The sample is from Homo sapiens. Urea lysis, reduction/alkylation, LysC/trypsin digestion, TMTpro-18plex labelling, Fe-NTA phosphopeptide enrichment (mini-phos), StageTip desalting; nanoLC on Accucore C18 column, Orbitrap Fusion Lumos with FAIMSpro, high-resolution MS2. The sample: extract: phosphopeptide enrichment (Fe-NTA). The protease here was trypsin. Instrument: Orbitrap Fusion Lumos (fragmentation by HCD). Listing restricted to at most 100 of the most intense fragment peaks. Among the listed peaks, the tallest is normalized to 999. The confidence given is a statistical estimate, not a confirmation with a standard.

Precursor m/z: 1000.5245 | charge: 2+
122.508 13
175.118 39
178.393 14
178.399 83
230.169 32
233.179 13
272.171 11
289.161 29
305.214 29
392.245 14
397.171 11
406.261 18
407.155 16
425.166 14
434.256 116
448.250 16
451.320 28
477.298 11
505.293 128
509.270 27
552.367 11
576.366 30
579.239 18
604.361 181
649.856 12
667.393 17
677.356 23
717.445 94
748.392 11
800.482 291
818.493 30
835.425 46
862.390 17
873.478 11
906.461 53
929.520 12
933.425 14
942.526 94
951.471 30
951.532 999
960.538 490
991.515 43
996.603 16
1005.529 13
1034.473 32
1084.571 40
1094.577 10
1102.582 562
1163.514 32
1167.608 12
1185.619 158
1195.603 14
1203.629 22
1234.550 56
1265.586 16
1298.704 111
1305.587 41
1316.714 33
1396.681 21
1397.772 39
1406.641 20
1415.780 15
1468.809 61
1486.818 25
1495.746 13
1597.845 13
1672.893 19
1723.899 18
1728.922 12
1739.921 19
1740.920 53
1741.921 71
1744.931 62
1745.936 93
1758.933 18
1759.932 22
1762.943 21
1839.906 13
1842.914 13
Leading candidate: (tmtpro)-EAVIT(ph)PVASATQSVSR
Confidence in the match: 99%
Molecular formula: C76[13C]7H144N21[15N]2O31P | Precursor mass error: +1.6 ppm | Explained intensity: 64% | Bond coverage: 12 of 15 | Protein: Retinoblastoma-like protein 1 (RBL1, P28749) | Position in protein: 381-396
Assigned peaks:
ion	m/z
y1+	175.118
y4+	448.250
y6+	677.356
y7+	748.392
y8+	835.425
y9+	906.461
y10+	1005.529
y11+	1102.582
y13+	1396.681
y14+	1495.746
b1+	434.256
b2+	505.293
b3+	604.361
b4+	717.445
b7+	1094.577
y11-H2O+	1084.571
y12-H3PO4+	1185.619
y12-H2O+	1265.586
y13-H3PO4+	1298.704
y13-H3PO4++	649.856
y14-H3PO4+	1397.772
y15-H3PO4+	1468.809
b5-H3PO4+	800.482
b7-H3PO4+	996.603
a1+	406.261
a2+	477.298
a3+	576.366
precursor-H3PO4++	951.532
precursor-H2O++	991.515
intact tag	305.214